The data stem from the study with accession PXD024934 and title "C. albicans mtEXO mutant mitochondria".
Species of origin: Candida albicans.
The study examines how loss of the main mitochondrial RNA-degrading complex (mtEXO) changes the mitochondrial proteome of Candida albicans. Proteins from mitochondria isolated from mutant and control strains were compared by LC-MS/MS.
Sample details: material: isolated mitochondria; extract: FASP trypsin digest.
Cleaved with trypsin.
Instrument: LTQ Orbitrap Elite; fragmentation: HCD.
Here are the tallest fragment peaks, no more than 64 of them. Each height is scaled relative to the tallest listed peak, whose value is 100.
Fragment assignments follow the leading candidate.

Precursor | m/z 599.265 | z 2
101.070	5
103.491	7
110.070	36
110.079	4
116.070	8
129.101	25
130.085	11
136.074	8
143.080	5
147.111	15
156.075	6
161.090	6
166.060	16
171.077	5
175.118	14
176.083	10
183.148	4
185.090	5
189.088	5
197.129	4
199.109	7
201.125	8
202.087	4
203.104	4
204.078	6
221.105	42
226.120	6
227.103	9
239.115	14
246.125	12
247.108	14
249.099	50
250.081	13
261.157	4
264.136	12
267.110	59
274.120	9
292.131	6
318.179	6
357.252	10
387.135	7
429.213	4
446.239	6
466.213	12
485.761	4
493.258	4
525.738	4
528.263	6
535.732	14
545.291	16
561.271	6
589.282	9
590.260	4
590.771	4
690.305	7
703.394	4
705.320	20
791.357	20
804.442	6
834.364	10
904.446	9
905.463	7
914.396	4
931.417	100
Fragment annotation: y1 +R = 175.12 | y4 +PLC[Carbamidomethyl] = 545.29 | y5 +C[Carbamidomethyl] = 705.32 | y6 +E = 834.36 | y7 +P = 931.42 | y7^2+ = 466.21 | b2 +EH = 267.11 | b4^2+ +PE = 247.11 | y4-17 = 528.26 | y7-17 = 914.40 | y8-18^2+ = 525.74 | b2-18 = 249.10 | a2 = 239.12 | precursor-18^2+ = 590.26 | PE-28 internal = 199.11 | PE internal = 227.10 | PEC[Carbamidomethyl] internal = 387.14 | H immonium = 110.07
ID: EHPEC[Carbamidomethyl]PLC[Carbamidomethyl]R, very strong
PTMs: carbamidomethylation on C5 and carbamidomethylation on C8 | Elemental formula: C48H76N16O16S2 | Monoisotopic mass: 1196.5067 Da | Backbone bonds with an ion: 5 of 8 | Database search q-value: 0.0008 | Protein: RING-type E3 ubiquitin transferase (CAALFM_C400320CA, A0A1D8PL05) | Protein's organism: Candida albicans